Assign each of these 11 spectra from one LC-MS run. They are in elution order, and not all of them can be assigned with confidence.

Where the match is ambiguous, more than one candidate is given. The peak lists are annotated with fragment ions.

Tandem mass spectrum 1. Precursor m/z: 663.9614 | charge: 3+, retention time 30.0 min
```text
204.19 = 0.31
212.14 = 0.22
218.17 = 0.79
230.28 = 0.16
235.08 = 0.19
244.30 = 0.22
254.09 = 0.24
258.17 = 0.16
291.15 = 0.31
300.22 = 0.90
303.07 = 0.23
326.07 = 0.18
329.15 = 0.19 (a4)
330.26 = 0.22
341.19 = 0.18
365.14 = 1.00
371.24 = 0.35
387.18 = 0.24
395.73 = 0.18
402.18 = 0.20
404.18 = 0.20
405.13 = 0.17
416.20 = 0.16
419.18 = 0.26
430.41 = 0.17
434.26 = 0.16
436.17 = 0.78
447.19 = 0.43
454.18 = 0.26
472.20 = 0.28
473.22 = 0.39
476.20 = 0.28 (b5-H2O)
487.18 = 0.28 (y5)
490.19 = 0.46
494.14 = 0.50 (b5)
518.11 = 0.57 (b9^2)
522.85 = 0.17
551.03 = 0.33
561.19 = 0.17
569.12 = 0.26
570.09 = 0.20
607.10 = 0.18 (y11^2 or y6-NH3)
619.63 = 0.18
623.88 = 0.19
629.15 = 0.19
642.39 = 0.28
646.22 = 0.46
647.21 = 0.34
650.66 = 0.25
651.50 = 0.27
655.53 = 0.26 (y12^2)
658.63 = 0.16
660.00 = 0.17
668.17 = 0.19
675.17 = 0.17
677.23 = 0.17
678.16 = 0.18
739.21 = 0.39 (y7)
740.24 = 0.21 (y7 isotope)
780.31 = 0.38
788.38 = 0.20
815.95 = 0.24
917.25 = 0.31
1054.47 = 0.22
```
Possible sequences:
1. EGGIHWPC[Carbamidomethyl]PESDHPGTGR selected as M+1: 50%

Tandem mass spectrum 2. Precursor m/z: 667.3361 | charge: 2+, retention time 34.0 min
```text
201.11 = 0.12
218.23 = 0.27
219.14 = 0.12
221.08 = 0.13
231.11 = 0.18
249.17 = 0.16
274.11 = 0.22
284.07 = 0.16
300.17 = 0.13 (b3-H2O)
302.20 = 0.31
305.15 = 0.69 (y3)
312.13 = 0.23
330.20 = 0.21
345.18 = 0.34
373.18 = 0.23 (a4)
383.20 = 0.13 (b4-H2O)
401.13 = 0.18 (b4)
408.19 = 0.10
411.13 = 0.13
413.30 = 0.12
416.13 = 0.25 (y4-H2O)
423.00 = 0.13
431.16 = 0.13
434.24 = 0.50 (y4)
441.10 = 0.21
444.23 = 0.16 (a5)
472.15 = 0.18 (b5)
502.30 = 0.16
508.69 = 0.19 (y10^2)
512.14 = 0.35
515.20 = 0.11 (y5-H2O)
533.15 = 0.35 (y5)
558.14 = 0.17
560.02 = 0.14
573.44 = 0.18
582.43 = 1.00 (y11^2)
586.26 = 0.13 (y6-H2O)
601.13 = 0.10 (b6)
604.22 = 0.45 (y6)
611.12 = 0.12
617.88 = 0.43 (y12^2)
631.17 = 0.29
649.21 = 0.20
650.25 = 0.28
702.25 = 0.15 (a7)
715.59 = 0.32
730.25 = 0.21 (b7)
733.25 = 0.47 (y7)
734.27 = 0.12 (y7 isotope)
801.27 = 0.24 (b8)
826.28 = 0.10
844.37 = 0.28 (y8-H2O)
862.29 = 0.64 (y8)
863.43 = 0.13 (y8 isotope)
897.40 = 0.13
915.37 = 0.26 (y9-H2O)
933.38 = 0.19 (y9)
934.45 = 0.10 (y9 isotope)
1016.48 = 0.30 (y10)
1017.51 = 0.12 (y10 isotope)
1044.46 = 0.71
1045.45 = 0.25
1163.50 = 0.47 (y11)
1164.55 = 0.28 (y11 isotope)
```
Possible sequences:
1. VAFT[Dehydrated]AEEAVESAK: 85%

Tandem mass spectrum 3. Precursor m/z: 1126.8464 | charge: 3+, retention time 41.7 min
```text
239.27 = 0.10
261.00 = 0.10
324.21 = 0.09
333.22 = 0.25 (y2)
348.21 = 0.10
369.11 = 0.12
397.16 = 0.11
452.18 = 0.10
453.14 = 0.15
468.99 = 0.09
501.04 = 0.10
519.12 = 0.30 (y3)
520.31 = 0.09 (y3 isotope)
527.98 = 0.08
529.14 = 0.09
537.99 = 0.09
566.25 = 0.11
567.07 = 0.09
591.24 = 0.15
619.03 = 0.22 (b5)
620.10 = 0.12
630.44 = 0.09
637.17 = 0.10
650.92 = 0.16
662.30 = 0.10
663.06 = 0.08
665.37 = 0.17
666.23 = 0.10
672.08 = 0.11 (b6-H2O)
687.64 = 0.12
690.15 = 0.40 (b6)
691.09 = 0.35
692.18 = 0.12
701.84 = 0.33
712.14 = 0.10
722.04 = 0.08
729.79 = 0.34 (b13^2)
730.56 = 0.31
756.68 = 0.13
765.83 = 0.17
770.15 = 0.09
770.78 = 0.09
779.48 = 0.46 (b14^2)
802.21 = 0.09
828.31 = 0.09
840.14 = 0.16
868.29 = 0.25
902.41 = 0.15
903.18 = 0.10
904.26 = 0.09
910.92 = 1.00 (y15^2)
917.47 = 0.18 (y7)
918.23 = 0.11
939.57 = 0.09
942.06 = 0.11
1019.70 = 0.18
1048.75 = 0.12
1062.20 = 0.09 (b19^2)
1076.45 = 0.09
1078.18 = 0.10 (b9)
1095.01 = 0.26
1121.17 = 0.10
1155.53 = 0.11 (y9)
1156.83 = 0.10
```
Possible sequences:
1. GYTC[Carbamidomethyl]HAPQYEGHGVPPEELVHTGPEDWWK selected as M+2: 90%

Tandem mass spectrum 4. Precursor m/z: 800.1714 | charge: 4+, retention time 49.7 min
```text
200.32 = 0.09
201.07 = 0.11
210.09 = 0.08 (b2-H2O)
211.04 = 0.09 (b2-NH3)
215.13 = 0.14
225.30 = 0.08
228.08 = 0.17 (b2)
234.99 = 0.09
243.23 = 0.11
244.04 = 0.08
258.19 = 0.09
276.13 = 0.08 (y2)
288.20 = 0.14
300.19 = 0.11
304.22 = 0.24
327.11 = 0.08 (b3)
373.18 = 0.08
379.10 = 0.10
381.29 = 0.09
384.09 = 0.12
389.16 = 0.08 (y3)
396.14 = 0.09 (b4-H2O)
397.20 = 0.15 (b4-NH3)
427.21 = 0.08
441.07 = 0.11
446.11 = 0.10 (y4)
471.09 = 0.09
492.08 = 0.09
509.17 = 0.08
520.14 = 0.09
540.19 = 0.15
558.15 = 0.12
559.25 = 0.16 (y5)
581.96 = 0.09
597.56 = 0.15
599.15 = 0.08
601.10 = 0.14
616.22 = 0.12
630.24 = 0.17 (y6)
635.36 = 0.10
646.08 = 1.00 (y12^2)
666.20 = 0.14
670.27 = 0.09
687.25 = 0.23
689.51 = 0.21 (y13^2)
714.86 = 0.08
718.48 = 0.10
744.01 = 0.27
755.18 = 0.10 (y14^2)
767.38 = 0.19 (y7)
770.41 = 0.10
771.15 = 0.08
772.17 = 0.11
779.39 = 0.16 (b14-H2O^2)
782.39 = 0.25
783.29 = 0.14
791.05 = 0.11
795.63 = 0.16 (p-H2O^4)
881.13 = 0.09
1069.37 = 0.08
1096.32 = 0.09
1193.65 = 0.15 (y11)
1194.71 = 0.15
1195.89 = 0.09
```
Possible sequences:
1. QVVSLVNEHLHSMTLMSPPESIHALGLEK selected as M+1: 98%

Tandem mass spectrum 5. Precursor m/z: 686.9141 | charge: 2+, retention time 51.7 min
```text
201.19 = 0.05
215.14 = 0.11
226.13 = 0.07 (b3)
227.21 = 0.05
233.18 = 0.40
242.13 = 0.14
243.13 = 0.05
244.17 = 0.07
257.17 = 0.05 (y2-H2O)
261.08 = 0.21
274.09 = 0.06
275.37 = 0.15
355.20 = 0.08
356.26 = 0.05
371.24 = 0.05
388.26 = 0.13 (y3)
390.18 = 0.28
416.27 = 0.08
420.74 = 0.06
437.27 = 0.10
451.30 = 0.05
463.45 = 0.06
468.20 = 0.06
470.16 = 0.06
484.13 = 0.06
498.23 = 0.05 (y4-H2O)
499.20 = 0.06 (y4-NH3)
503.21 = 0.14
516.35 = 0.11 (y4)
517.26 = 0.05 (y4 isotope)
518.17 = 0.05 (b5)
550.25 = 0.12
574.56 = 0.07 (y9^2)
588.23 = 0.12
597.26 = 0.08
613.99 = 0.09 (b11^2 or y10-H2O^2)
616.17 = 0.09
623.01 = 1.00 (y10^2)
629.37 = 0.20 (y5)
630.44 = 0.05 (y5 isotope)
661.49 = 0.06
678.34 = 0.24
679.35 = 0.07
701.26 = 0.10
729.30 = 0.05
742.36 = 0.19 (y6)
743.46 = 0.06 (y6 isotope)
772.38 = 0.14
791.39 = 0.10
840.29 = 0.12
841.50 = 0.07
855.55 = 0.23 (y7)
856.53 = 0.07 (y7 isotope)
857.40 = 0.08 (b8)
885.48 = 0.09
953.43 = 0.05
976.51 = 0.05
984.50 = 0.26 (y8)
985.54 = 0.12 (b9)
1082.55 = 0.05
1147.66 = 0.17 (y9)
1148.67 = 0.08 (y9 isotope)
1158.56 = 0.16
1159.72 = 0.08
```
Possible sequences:
1. GAPYELLLQIKK: 99%

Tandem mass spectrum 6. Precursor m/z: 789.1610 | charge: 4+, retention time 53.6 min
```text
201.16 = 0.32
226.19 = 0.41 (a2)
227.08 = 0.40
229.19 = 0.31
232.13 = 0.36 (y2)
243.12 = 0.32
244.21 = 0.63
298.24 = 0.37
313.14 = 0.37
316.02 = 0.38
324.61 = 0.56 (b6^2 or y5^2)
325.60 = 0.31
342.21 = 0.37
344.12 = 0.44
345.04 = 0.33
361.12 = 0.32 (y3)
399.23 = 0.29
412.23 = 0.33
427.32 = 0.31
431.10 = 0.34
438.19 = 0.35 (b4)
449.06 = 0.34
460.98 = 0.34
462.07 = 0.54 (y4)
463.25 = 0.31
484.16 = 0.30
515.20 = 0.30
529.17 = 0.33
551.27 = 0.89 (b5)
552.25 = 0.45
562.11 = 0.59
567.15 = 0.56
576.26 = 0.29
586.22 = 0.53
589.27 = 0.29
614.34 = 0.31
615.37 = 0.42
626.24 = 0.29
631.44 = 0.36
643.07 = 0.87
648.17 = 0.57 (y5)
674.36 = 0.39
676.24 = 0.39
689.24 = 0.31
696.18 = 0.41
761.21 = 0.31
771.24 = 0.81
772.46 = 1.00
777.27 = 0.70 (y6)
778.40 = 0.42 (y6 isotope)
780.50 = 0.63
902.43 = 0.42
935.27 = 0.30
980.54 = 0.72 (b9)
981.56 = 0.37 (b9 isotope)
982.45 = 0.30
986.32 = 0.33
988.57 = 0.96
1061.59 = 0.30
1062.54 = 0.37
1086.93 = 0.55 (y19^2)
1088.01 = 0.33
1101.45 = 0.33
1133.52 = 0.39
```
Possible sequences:
1. RPAILPMSNPTTLSEAKPEDLIEWTEGR selected as M+2: 85%

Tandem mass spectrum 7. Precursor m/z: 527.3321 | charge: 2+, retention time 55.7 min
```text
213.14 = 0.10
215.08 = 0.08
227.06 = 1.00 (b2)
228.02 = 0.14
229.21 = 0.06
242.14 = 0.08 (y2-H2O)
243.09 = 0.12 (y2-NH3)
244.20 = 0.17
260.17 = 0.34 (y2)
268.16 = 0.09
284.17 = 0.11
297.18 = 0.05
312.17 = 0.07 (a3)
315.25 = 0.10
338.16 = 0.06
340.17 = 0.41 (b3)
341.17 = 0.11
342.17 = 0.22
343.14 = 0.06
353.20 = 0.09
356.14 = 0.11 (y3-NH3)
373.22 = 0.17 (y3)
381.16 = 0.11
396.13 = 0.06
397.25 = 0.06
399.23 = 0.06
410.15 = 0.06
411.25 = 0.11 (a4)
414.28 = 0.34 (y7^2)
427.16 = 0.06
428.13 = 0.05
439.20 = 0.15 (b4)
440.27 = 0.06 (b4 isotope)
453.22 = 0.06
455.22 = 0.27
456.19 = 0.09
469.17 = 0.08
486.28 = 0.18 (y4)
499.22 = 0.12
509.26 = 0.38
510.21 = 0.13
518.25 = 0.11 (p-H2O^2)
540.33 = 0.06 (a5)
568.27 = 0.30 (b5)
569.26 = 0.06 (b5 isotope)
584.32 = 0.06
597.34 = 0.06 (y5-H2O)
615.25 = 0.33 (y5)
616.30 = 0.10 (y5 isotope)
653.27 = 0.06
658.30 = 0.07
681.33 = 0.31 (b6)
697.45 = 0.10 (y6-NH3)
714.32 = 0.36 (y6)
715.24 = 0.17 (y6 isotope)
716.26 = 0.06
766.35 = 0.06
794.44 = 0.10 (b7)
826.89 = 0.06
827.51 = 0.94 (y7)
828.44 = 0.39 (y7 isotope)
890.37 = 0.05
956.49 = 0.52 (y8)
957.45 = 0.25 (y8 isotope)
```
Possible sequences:
1. PELVELLLK: 99%

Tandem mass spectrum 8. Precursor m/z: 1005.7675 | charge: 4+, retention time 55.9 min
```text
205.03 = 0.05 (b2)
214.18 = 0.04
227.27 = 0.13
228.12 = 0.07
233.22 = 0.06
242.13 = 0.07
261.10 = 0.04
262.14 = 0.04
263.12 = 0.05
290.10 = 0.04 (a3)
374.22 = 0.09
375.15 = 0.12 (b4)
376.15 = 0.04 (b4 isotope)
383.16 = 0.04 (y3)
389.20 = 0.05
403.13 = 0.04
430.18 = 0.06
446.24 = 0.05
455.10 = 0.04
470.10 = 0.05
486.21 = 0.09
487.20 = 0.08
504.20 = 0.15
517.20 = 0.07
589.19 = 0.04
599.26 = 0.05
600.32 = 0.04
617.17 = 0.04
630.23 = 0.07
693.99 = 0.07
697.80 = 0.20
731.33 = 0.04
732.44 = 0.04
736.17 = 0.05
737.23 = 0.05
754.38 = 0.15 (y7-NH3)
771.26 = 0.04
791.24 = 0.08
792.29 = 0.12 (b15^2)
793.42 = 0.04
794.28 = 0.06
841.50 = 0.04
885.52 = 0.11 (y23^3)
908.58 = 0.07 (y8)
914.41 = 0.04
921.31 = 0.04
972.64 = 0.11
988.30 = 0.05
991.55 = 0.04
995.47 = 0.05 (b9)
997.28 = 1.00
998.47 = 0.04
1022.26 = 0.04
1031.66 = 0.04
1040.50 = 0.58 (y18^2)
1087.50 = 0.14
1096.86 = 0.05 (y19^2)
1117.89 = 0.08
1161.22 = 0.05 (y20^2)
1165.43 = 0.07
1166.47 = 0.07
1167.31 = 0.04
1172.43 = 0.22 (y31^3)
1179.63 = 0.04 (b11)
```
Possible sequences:
1. FGIGMYGLRPSADMSDEIPFQLRPAFTLHSTLSHVK selected as M+1: 90%

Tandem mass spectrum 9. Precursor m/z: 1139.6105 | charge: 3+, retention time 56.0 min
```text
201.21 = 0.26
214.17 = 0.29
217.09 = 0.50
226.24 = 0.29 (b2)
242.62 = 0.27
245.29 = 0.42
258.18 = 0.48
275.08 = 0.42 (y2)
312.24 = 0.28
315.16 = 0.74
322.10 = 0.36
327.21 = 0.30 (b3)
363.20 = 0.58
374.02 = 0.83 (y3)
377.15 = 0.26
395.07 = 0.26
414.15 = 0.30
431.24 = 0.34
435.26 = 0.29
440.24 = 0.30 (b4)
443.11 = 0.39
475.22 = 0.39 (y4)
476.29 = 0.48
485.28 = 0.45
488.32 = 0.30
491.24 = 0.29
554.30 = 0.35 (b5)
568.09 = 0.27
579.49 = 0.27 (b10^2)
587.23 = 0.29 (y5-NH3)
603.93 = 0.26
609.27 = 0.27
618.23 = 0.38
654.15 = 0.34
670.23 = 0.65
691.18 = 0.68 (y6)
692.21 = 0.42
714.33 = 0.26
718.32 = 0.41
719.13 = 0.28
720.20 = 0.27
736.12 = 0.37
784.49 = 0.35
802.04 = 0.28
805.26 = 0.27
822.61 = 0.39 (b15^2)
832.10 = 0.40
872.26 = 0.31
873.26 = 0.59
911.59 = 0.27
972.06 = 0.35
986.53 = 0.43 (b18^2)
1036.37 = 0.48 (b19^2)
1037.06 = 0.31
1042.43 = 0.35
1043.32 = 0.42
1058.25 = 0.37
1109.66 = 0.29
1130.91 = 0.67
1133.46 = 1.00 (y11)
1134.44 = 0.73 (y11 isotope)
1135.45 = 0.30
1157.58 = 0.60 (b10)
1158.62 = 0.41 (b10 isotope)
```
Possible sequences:
1. KPTINQTFQVDNVTGLTNVLVGNASLSETVQK selected as M+1: 85%

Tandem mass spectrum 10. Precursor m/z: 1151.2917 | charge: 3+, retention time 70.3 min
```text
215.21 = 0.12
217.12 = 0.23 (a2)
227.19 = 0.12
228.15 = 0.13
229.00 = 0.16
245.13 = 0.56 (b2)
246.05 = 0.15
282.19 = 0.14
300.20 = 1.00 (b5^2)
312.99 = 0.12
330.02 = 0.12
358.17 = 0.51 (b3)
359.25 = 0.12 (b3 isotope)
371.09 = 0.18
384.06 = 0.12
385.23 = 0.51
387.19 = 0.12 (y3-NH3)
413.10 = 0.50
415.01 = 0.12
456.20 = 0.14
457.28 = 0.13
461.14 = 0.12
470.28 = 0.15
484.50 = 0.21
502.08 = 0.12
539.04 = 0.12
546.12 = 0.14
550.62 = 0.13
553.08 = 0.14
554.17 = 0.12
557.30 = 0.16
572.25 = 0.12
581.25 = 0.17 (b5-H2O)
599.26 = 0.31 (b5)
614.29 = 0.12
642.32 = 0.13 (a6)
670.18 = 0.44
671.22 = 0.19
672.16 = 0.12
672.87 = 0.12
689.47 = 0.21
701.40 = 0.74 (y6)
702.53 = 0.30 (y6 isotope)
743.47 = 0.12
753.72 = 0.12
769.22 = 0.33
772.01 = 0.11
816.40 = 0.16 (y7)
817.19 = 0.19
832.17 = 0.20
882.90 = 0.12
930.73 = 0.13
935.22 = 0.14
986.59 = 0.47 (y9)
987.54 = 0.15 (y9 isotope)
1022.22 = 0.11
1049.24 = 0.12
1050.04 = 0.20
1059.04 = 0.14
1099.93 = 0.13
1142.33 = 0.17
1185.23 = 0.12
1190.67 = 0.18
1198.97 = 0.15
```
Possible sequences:
1. LMLIQAFLSKPDMYVIDEPFIGLDPISTKR selected as M+1: 90%

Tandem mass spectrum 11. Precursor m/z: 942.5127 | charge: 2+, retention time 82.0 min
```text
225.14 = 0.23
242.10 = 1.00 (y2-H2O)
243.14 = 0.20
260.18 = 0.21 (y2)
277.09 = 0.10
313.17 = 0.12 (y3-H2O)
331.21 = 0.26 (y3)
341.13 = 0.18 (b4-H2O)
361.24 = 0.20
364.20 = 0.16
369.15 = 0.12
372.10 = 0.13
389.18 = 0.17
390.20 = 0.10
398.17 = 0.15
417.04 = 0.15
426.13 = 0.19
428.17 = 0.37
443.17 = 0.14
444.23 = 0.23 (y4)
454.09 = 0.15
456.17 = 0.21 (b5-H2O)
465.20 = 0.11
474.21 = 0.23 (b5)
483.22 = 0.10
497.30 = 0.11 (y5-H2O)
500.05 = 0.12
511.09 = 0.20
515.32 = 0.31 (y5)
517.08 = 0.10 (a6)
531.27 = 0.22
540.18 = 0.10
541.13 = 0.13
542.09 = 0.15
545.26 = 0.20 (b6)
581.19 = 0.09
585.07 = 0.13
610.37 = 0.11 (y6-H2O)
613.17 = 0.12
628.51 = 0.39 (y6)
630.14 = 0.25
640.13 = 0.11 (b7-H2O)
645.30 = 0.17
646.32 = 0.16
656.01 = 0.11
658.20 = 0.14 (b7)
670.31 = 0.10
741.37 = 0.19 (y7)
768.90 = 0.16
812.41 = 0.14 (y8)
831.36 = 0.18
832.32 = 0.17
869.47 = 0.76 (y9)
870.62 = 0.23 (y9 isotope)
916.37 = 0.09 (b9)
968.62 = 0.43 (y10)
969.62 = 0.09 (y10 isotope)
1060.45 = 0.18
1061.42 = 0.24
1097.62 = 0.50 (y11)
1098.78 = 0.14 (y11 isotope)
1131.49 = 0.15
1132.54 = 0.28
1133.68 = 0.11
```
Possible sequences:
1. GFD[Dehydrated]GDALEEVGAIIALALK: 60%
2. GFDGD[Dehydrated]ALEEVGAIIALALK: 25%
Same sequence; the site is what is uncertain.

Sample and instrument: The sample under study is from Bacillus subtilis subsp. subtilis NCIB 3610 = ATCC 6051 = DSM 10. Cell pellets lysed in 6 M guanidine HCl with heating, methanol precipitation, reduction/alkylation (TCEP/CAA) in urea, overnight trypsin digestion, Strata-X desalting; peptides analysed by nanoLC-MS/MS on Orbitrap instruments. Conditions of this sample: strain: NCIB 3610; material: pellicle biofilm cells; time: 28 h. Digestion: trypsin. Fragmentation | HCD. Fragments were measured at unit resolution, so match them within 0.5 m/z.